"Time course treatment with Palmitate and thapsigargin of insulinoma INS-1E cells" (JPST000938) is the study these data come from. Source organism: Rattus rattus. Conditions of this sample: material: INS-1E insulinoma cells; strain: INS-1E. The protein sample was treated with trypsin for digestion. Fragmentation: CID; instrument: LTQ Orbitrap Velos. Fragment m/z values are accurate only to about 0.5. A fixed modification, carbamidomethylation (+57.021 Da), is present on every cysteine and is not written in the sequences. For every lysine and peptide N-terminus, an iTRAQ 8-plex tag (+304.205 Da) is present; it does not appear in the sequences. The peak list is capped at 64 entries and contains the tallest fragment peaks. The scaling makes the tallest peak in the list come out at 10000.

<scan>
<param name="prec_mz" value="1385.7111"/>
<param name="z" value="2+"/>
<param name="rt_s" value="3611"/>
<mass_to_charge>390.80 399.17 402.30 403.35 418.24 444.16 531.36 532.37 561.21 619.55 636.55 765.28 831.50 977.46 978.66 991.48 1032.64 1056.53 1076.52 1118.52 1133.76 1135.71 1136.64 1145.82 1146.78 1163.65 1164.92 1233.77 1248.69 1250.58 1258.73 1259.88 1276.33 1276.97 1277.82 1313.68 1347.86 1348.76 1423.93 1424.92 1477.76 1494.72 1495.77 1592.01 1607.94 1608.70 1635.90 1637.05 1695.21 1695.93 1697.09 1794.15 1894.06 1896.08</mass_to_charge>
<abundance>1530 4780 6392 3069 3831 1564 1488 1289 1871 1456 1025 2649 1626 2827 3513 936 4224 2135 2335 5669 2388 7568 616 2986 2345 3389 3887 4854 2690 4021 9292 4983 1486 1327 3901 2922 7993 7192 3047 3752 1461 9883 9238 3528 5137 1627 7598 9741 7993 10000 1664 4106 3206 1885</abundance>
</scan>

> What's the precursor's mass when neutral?
2769.408 Da [(m/z − 1.00728) × 2].

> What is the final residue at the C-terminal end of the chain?
Arginine, R.

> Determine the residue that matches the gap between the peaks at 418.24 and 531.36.
They sit 113.12 apart, and that matches leucine or isoleucine (L/I) (residue mass 113.08).

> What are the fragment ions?
402.30: y3 +NIR | 991.48: y8 | 1135.71: y10 +SG | 1250.58: y11 +D | 1347.86: y12 +P | 1494.72: y13 +F | 1607.94: y14 +I | 1695.21: y15 +S | 1794.15: y16 +V | 418.24: b1 +L | 531.36: b2 +I | 1076.52: b7 | 1163.65: b8 +S | 1276.97: b9 +I | 1423.93: b10 +F | 1635.90: b12 +PD | 1894.06: b15 +SGN | 1477.76: y13-17 | 1145.82: b8-18 | 1258.73: b9-18 | 1248.69: a9 | 977.46: b6 or y17^2 | 1136.64: y10 13C | 1259.88: b9-18 13C | 1348.76: y12 13C | 1495.77: y13 13C

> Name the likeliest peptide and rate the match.
LISQACVSIFPDSGNFNVDNIR
Estimated probability: 0.99

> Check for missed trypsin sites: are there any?
Zero missed sites.

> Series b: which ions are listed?
b1, b2, b7, b8, b9, b10, b12 and b15.